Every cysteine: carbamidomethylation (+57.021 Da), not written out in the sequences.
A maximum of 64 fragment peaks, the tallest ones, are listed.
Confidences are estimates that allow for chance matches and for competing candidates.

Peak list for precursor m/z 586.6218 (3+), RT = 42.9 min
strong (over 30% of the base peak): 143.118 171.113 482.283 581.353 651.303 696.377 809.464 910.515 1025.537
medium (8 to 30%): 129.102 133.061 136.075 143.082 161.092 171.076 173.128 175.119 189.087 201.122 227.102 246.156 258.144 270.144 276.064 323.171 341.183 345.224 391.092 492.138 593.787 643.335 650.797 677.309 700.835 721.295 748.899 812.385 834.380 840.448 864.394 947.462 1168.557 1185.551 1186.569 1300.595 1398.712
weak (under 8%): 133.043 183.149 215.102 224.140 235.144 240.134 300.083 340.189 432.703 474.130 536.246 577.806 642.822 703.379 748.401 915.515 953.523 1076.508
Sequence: GLSTVDCDTLDVHVAR [secure, 99%]
Mods: only the fixed ones; Formula: C72H120N22O27S; Calculated monoisotopic mass: 1756.8414 Da; Explained intensity: 63%; Bond coverage: 12 of 15; From protein: Transaldolase (SMACR_06374, A0A8S8ZNV8); Location: 47-62; Taxon: Sordaria macrospora; Order not fixed by the main ion series: G1-L2, T4-V5, D6-C7
Fragment annotation: 133.043 imm C(cam); 143.118 a2; 161.092 internal ST-28; 171.076 internal ST-18; 171.113 b2; 173.128 internal LS-28; 175.119 y1; 189.087 internal ST; 201.122 internal LS; 215.102 internal VD; 240.134 b3-18; 246.156 y2; 258.144 b3; 276.064 internal DC; 341.183 b4-18; 345.224 y3; 391.092 internal DCD; 482.283 y4; 492.138 internal DCDT; 581.353 y5; 650.797 y11(2+); 696.377 y6; 809.464 y7; 910.515 y8; 1025.537 y9; 1300.595 y11

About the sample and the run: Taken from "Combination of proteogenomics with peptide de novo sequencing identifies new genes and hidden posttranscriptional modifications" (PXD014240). The sample under study is from Sordaria macrospora. Sample details: strain: R19027 (wild type); genotype: wild type; genome: PRJNA391581; material: mycelium; time: 7 days; medium: BMM liquid medium; method: trypsin digestion, pH 8. Proteins were cut into peptides with trypsin.